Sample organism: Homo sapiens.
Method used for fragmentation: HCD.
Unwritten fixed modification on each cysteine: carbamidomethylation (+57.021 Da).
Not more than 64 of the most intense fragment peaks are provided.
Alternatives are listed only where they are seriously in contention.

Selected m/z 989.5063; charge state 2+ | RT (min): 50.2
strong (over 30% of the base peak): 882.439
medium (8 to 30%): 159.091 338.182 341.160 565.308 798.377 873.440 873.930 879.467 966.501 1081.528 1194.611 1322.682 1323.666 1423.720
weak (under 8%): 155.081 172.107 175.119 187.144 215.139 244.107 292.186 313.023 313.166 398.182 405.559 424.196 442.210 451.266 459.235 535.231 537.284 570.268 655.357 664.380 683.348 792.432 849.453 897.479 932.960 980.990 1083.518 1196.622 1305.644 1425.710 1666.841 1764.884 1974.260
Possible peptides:
- LTPGWTQLDSSQVNLYR: 0.99
Modified residues: none | Matched intensity: 86% | Species: Homo sapiens | Observed mass: 1976.998 Da | Stretches of unproven order: P3-W5
Labelled peaks: {"internal-PG": 155.081, "imm. W": 159.091, "y1": 175.119, "a2": 187.144, "b2": 215.139, "internal-GW": 244.107, "y2": 338.182, "internal-PGW": 341.160, "internal-TPGW": 442.210, "y3": 451.266, "b5-H2O": 537.284, "y4": 565.308, "internal-PGWTQ": 570.268, "y5": 664.380, "internal-PGWTQL": 683.348, "y6": 792.432, "y15-H2O 2+": 873.440, "y15-NH3 2+": 873.930, "y7": 879.467, "y15 2+": 882.439, "b8": 897.479, "y16 2+": 932.960, "y8": 966.501, "prec-NH3 2+": 980.990, "y9": 1081.528, "y10": 1194.611, "y11-NH3": 1305.644, "y11": 1322.682, "y12": 1423.720}